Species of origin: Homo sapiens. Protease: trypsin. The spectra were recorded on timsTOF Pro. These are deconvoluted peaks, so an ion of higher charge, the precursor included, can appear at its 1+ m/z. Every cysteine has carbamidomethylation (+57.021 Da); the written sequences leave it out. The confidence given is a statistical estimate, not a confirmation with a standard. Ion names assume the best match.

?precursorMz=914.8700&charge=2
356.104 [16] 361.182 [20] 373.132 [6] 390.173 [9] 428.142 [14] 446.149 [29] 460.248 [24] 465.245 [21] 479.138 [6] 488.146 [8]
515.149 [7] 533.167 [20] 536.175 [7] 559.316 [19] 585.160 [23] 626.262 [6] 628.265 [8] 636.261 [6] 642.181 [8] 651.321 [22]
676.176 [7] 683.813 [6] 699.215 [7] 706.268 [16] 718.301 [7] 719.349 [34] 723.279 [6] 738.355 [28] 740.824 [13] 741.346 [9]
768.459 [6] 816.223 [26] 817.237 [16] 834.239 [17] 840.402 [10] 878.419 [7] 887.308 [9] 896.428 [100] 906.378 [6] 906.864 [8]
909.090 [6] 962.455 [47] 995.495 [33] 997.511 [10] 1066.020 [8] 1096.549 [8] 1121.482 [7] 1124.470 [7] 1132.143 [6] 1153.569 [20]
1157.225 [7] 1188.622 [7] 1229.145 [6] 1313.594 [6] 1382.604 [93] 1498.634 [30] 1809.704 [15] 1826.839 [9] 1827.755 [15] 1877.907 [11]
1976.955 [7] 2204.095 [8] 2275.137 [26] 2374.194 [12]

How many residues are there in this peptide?
16 residues.

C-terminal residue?
Lysine, written K.

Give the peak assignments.
- b3, 356.104
- y4, 465.245
- internal-CCGT, 479.138
- y5, 651.321
- b5, 676.176
- y6, 738.355
- b7-H2O, 816.223
- b7, 834.239
- y8-H2O, 878.419
- y8, 896.428
- y9, 995.495
- y10, 1096.549
- y11, 1153.569
- y12, 1313.594

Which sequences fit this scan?
[-17.0265]-QEDCCGTVGTSWGFNK [confident, 99%]

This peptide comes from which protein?
Latent-transforming growth factor beta-binding protein 1 (LTBP1, Q14766), residues 578 to 593.

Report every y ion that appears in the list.
y4, y5, y6, y8, y9, y10, y11 and y12.

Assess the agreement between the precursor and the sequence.
A theoretical m/z of 914.8669 puts the error at +3.4 ppm.

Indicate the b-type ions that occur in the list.
b3, b5 and b7.